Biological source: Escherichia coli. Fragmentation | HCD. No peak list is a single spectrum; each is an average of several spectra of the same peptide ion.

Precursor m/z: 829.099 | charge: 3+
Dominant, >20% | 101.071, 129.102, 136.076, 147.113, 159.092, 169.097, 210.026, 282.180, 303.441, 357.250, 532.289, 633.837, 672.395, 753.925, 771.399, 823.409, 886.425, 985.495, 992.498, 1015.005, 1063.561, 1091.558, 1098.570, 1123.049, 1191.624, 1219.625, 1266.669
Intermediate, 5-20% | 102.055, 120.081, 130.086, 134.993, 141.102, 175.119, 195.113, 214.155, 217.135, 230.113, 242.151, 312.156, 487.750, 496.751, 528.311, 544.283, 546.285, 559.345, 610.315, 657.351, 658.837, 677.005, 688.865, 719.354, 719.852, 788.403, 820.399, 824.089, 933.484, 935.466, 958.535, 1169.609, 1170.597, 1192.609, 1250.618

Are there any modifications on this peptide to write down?
Modifications to report: none.

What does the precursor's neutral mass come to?
Mass (neutral) 2484.275 Da, computed as (m/z − 1.00728) × 3.

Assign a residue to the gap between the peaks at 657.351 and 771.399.
Spacing 114.048 -> asparagine (N), residue mass 114.043.

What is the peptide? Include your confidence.
AGSATRPFFGVQPALVDNEGNPLK
P(correct): 99%

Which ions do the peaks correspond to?
1266.669 -> y(12), 1219.625 -> b(12), 1091.558 -> b(11), 992.498 -> b(10), 886.425 -> y(8), 985.495 -> y(9), 633.837 -> y(12)++, 101.071 -> a(2), 169.097 -> internal PA, 1098.570 -> y(10), 129.102 -> y(1)-H2O, 357.250 -> y(3), 147.113 -> y(1), 1063.561 -> a(11), 1191.624 -> a(12), 771.399 -> y(7), 282.180 -> internal PAL, 496.751 -> b(10)++, 141.102 -> internal PA-CO, 544.283 -> b(6), 120.081 -> imm(F), 1169.609 -> y(11), 1192.609 -> a(12) isotope, 610.315 -> b(12)++, 546.285 -> b(11)++, 935.466 -> b(9), 130.086 -> y(1)-NH3, 102.055 -> imm(E), 688.865 -> y(13)-H2O++, 1170.597 -> y(22)-NH3++, 788.403 -> b(8), 528.311 -> y(5), 487.750 -> b(10)-H2O++, 658.837 -> b(13)++, 657.351 -> y(6)

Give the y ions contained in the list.
y1, y3, y5, y6, y7, y8, y9, y10, y11 and y12.

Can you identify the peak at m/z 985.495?
The ion y(9) gives the peak at m/z 985.495; it corresponds to the last 9 residues (VDNEGNPLK), charge 1+.

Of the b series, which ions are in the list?
b6, b8, b9, b10, b11, b12 and b13.